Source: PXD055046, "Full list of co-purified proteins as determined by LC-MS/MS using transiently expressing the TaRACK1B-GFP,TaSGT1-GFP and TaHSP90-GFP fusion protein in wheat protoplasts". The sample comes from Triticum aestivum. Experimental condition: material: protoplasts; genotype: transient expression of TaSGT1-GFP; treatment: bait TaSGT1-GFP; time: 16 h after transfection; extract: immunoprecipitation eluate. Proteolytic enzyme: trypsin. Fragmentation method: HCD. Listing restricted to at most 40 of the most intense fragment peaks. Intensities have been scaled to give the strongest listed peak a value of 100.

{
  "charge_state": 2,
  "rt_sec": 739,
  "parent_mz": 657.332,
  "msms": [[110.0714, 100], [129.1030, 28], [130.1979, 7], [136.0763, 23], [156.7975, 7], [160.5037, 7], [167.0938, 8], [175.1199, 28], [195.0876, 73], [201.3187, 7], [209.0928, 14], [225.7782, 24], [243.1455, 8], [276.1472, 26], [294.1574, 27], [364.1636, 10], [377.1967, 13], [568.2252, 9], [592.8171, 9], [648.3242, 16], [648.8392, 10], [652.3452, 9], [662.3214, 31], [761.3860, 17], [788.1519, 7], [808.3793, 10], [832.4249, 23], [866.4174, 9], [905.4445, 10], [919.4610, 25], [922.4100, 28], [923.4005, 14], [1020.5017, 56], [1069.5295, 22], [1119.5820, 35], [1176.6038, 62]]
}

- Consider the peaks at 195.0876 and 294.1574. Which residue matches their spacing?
  For a gap of 99.0698, the match is valine (V), with residue mass 99.0684.

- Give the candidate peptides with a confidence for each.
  {"HGVTSAVGSANASR": "99%"}

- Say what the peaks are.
  110.0714 = immonium H, 167.0938 = a2, 175.1199 = y1, 195.0876 = b2, 276.1472 = b3-18, 294.1574 = b3, 377.1967 = b4-18, 648.3242 = parent-18^2, 652.3452 = b7, 662.3214 = y7, 761.3860 = y8, 832.4249 = y9, 919.4610 = y10, 1020.5017 = y11, 1119.5820 = y12, 1176.6038 = y13

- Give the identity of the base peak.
  Assignment for m/z 110.0714: immonium H, i.e. the immonium ion of histidine.

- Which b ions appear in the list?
  b2, b3 and b7.

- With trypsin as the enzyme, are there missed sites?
  No.

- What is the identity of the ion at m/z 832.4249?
  mz=832.4249; ion=y9; description=the last 9 residues (AVGSANASR), charge 1+